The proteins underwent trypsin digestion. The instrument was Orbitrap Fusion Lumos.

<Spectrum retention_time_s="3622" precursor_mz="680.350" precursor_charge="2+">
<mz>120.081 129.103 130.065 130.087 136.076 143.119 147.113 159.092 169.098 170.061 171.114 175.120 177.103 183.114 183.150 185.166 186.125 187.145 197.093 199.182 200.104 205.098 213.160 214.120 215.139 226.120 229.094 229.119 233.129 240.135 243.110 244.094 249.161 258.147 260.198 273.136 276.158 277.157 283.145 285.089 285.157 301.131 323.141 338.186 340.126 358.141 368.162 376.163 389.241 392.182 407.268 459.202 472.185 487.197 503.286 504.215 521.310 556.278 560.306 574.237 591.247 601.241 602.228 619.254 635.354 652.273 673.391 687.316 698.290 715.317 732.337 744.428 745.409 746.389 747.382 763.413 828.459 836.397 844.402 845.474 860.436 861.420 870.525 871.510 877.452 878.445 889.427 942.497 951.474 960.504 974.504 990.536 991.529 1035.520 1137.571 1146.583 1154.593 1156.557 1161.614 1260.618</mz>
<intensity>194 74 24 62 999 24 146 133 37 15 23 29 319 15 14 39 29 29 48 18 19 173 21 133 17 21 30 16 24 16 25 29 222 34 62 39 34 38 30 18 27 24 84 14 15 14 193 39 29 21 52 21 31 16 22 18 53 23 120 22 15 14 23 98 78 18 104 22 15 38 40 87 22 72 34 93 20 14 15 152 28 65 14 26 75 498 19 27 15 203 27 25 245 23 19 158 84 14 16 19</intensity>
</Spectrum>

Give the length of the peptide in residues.
Residue count: 12.

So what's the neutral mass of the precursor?
The neutral mass is 1358.685 Da, from (m/z − 1.00728) × 2.

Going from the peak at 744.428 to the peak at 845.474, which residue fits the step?
For a gap of 101.046, the match is threonine (T), with residue mass 101.048.

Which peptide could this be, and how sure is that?
1. VNWDTALANVEK (99%)

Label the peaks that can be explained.
960.504,y9
1146.583,y10
845.474,y8
147.113,y1
159.092,imm(W)
214.120,b2
560.306,y5
673.391,y6
744.428,y7
129.103,y1-H2O
130.087,y1-NH3
197.093,b2-NH3
258.147,y2-H2O
276.158,y2
186.125,a2
285.157,internal ANV
942.497,y9-H2O
687.316,b6
1260.618,y11

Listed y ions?
y1, y2, y5, y6, y7, y8, y9, y10 and y11.